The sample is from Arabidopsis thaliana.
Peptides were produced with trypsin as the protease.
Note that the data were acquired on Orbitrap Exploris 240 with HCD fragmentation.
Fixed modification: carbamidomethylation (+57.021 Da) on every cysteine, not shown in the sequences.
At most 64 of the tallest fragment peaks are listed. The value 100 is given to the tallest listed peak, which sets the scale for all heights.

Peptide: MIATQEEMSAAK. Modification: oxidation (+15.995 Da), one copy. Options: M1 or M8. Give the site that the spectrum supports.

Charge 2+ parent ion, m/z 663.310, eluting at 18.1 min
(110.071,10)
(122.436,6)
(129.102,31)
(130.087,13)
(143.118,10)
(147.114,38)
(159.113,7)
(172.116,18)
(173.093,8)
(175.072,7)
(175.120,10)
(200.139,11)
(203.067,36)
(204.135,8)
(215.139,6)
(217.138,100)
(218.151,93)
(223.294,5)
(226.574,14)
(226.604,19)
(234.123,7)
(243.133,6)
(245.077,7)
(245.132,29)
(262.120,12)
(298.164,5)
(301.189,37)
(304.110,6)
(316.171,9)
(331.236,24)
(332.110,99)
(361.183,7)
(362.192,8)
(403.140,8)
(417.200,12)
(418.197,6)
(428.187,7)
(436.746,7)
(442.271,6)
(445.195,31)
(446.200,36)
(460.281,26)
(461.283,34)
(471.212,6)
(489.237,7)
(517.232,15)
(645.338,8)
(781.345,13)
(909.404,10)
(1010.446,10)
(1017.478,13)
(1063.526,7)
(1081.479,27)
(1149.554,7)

What is seen for b_2 at 245.132, y_7 at 781.345 and y_10 at 1081.479 fits M8 and does not fit M1. Assigned site M8: MIATQEEM[+15.9949]SAAK.

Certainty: very strong
Peak assignments: 129.102 -> y_1-H2O, 130.087 -> y_1-NH3, 147.114 -> y_1, 200.139 -> y_2-H2O, 217.138 -> a_2, 218.151 -> y_2, 245.132 -> b_2, 298.164 -> b_3-H2O, 316.171 -> b_3, 446.200 -> y_8-H2O++, 781.345 -> y_7, 909.404 -> y_8, 1010.446 -> y_9, 1081.479 -> y_10